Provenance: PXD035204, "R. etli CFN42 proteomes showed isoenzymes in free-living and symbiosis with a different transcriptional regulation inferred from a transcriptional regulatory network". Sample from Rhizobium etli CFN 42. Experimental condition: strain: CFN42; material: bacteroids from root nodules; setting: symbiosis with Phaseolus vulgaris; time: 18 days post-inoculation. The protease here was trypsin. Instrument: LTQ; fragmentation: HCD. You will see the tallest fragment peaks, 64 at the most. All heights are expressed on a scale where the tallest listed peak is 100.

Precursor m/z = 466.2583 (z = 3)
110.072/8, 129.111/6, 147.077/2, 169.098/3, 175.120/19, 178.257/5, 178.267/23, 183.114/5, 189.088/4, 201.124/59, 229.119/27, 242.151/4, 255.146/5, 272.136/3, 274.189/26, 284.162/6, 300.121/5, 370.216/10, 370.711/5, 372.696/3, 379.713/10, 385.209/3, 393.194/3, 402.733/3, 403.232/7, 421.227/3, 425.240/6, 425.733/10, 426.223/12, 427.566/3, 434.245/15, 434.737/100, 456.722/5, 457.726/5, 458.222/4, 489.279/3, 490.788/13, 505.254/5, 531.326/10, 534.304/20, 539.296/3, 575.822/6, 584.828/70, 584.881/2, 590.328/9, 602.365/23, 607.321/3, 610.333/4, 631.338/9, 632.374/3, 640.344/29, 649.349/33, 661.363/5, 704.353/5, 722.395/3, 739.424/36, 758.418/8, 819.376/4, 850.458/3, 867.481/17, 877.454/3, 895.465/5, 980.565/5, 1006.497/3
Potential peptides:
#1 VETSLQHAKEVR 0.99
Molecular formula: C59H101N19O20 | Calculated monoisotopic mass: 1395.7470 Da | Error: +4.3 ppm | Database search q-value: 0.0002 | Order not fixed by the main ion series: none
Peak annotations:
m/z 584.828: y10^2
m/z 201.124: a2
m/z 739.424: y6
m/z 649.349: y11^2
m/z 640.344: y11-H2O^2
m/z 229.119: b2
m/z 274.189: y2
m/z 602.365: y5
m/z 534.304: y9^2
m/z 175.120: y1
m/z 867.481: y7
m/z 434.245: y7^2
m/z 490.788: y8^2
m/z 531.326: y4
m/z 370.216: y6^2
m/z 425.733: y7-NH3^2
m/z 110.072: imm(H)
m/z 403.232: y3
m/z 575.822: y10-H2O^2
m/z 425.240: y7-H2O^2
m/z 980.565: y8
m/z 242.151: int LQ
m/z 189.088: int TS
m/z 850.458: y7-NH3
m/z 722.395: y6-NH3